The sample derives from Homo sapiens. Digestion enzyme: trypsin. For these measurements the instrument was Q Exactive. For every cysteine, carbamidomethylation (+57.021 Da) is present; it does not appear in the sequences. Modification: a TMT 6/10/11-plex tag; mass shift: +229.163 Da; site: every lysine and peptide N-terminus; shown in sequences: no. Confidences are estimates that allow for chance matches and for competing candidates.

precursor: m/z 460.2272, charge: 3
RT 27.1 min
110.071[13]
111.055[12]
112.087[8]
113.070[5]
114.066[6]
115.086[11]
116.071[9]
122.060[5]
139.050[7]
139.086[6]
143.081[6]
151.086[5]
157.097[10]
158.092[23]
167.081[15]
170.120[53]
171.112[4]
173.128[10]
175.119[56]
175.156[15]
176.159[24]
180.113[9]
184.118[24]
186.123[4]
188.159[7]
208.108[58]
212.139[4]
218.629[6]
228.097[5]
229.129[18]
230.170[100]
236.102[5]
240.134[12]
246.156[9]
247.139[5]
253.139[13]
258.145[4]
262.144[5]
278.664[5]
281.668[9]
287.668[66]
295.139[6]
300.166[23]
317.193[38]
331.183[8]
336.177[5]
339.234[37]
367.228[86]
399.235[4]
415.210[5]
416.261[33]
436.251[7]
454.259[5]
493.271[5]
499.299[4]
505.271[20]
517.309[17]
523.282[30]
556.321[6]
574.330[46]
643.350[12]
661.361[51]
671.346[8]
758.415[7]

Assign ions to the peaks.
m/z 110.071: H immonium
m/z 112.087: R-17 immonium
m/z 115.086: internal AA-28
m/z 143.081: internal AA
m/z 158.092: y1-17
m/z 171.112: internal VA
m/z 175.119: y1
m/z 184.118: b1(2+)
m/z 218.629: b2-18(2+)
m/z 229.129: y2-17
m/z 230.170: tag ion
m/z 240.134: internal GTV-18
m/z 246.156: y2
m/z 258.145: internal GTV
m/z 262.144: b3-98(2+)
m/z 278.664: y6-18(2+)
m/z 287.668: y6(2+)
m/z 300.166: y3-17
m/z 317.193: y3
m/z 331.183: y7(2+)
m/z 339.234: a1
m/z 367.228: b1
m/z 399.235: y4-17
m/z 416.261: y4
m/z 436.251: b2-18
m/z 454.259: b2
m/z 499.299: y5-18
m/z 517.309: y5
m/z 523.282: b3-98
m/z 556.321: y6-18
m/z 574.330: y6
m/z 643.350: y7-18
m/z 661.361: y7
m/z 758.415: y8

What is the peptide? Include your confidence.
1. HSS(+79.97)PSGTVAAR: very likely
2. HS(+79.97)SPSGTVAAR: long shot
The fragments leave the site open.